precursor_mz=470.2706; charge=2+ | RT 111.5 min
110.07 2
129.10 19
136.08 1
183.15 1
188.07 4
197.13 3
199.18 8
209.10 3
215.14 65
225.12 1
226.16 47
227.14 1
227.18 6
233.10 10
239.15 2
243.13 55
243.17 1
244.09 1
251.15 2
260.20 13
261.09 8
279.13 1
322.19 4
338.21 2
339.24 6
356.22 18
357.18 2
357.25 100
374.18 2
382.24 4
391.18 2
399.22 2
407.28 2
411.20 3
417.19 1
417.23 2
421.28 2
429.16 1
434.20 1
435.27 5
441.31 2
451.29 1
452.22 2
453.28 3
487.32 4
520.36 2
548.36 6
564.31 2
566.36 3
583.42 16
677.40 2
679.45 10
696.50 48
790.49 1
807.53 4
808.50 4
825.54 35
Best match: MELLAHLL
Certainty: 0.90
Elemental formula: C43H74N10O11S
Share of listed intensity explained: 11%
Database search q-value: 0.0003
Source protein: Glutathione S-transferase kappa 1 (GSTK1, Q9Y2Q3)
Protein's organism: Homo sapiens
Neutral mass: 938.527 Da
Order not fixed by the main ion series: H6-L8
Fragment assignments:
- y3, 382.24
- y4, 453.28
- y4++, 227.14
- y5, 566.36
- y6, 679.45
- y7, 808.50
- b2, 261.09
- b3, 374.18
- y2-H2O, 227.18
- y4-H2O, 435.27
- y7-H2O, 790.49
- a2, 233.10
- immonium H, 110.07

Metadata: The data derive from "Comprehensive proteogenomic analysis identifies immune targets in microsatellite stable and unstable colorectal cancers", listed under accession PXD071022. The sample comes from Homo sapiens. Experimental condition: material: primary tumor tissue (large intestine); clinical group: colorectal adenocarcinoma; extract: HLA class I peptides (W6/32 immunoprecipitation). No protease digestion was performed before the peptides were measured. Acquisition instrument: Orbitrap Ascend.